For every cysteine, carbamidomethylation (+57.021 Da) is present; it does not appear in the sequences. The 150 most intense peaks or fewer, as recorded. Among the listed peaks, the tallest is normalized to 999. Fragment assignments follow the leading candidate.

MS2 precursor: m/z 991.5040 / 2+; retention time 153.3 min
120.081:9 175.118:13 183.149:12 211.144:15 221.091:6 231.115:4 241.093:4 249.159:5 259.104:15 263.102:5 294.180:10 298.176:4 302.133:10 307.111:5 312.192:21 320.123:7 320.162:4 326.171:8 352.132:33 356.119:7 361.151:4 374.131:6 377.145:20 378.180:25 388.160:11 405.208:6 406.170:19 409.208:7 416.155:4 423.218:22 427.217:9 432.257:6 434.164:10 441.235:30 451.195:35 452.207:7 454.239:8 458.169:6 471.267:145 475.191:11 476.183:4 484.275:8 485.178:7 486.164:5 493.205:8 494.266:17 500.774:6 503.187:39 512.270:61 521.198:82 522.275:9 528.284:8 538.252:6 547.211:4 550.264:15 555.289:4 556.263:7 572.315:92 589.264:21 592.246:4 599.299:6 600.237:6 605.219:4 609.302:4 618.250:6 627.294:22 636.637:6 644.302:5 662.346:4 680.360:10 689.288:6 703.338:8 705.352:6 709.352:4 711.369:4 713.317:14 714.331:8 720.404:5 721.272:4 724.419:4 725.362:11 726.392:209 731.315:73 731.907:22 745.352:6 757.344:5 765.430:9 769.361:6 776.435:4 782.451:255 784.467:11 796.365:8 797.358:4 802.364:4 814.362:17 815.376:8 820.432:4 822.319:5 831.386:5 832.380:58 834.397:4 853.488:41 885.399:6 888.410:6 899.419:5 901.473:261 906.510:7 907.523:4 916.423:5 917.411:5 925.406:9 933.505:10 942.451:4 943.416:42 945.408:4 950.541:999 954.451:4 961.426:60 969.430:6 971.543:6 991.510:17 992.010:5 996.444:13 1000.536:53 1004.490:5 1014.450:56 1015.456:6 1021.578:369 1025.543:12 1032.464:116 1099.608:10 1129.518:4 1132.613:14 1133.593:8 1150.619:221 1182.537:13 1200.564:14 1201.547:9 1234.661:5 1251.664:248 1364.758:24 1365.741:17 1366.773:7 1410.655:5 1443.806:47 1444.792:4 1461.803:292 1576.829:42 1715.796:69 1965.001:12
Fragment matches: 175.118 y1 +R, 471.267 y4 +PAQ, 572.315 y5 +T, 782.451 y7 +PI, 853.488 y8 +A, 950.541 y9 +P, 1021.578 y10 +A, 1150.619 y11 +E, 1251.664 y12 +T, 1364.758 y13 +L, 1461.803 y14 +P, 1576.829 y15 +D, 259.104 b4, 406.170 b5 +F, 521.198 b6 +D, 618.250 b7 +P, 832.380 b9 +LT, 961.426 b10 +E, 1032.464 b11 +A, 1129.518 b12 +P, 454.239 y4-NH3, 555.289 y5-NH3, 765.430 y7-NH3, 1132.613 y11-H2O, 1133.593 y11-NH3, 1443.806 y14-H2O, 241.093 b4-H2O, 388.160 b5-H2O, 503.187 b6-H2O, 600.237 b7-H2O, 943.416 b10-H2O, 1014.450 b11-H2O, 1182.537 b13-H2O, 378.180 a5, 493.205 a6, 183.149 PL-CO internal, 211.144 PL internal, 263.102 FD internal, 294.180 PLT-H2O internal, 302.133 TEA internal, 312.192 PLT internal, 320.123 GFD internal, 326.171 DPL internal, 377.145 GGFD internal, 427.217 DPLT internal, 441.235 PLTE internal, 512.270 PLTEA internal, 120.081 imm. F, 1015.456 b11-H2O M+1
Leading candidate: SGGGFDPLTEAPAPITPAQR
ID confidence: 0.99
PTMs: none | Precursor mass error: +1.5 ppm | Intensity explained: 72% | Protein match: Aspartate--tRNA(Asp/Asn) ligase (aspS, A0A2X0VFB9) | Organism: Schaalia odontolytica | Precursor neutral mass: 1980.993 Da

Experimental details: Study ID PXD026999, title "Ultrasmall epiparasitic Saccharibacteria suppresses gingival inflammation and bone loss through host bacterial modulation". The material is from Schaalia odontolytica. Conditions of this sample: material: cell wall; medium: brain heart infusion (BHI) broth; time: 24 h growth; extract: mutanolysin-released cell wall proteins. Digestion enzyme: trypsin. MS/MS acquired on Orbitrap Fusion.